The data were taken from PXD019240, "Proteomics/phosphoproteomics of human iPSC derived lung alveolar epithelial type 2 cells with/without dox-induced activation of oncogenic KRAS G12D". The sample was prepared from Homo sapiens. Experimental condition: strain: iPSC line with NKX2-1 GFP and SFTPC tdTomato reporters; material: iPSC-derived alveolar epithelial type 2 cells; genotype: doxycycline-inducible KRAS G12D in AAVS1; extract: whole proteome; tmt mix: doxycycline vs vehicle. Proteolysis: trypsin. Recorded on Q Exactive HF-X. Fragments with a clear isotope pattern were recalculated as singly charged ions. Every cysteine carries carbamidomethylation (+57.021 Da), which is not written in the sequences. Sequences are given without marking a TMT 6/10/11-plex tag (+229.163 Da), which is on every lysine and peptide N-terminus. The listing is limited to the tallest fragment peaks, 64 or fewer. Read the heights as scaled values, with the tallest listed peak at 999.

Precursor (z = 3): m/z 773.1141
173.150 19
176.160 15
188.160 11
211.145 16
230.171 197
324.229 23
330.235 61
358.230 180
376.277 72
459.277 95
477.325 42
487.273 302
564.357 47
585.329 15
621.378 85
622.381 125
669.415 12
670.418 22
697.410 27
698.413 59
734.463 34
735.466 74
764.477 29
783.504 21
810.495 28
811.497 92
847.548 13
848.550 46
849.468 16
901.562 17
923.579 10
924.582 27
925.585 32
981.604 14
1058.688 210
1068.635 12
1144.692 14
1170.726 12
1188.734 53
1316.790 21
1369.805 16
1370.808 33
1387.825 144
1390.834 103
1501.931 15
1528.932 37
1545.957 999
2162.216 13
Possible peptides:
#1 GIFGSSAVPQPKETVVSR [0.60]
Peak identities: 230.171 (whole tag), 849.468 (b7), 1369.805 (y10), 1144.692 (y8)